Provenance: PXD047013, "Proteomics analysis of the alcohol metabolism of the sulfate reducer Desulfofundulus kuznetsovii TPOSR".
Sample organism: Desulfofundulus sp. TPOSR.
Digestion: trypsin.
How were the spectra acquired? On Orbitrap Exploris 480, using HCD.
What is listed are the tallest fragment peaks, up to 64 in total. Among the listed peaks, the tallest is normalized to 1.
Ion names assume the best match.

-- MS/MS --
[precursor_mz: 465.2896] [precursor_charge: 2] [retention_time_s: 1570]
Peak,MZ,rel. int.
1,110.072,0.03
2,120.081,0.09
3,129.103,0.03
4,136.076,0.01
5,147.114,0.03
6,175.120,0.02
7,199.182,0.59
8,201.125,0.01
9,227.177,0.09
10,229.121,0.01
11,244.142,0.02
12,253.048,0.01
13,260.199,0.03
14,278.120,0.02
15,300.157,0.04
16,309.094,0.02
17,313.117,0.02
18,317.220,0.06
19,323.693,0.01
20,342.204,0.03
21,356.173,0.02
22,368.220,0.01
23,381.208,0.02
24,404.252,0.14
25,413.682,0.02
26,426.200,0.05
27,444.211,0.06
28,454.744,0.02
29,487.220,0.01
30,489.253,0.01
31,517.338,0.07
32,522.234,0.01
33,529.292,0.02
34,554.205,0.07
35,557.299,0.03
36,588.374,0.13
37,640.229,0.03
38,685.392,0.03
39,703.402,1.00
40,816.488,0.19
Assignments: 147.114 is y1, 260.199 is y2, 317.220 is y3, 404.252 is y4, 517.338 is y5, 588.374 is y6, 703.402 is y7, 816.488 is y8, 227.177 is b2, 342.204 is b3, 129.103 is y1-H2O, 685.392 is y7-H2O, 199.182 is a2, 201.125 is internal IS, 229.121 is internal ID, 300.157 is internal IDA
Peptide: LIDAISGLK
Posterior probability: 0.99
Other contenders: none
Elemental formula: C42H76N10O13 | Mass error: +5.7 ppm | Backbone bonds with an ion: 8 of 8 | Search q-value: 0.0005 | Observed mass: 928.565 Da | Order not shown by the fragments: none